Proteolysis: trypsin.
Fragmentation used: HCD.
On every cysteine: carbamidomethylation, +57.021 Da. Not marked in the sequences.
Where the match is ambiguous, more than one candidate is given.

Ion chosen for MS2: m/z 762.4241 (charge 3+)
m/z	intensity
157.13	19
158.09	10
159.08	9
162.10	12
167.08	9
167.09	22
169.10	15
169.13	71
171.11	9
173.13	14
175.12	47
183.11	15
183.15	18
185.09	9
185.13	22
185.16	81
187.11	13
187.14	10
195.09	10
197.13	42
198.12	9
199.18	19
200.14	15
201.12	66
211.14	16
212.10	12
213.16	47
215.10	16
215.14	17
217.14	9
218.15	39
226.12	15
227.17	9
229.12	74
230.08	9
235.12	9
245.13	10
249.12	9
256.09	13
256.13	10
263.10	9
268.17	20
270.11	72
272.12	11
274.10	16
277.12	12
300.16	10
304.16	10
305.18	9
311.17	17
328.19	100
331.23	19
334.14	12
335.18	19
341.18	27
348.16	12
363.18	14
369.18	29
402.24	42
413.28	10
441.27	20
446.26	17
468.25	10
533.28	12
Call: unidentified
Measured neutral mass: 2284.250 Da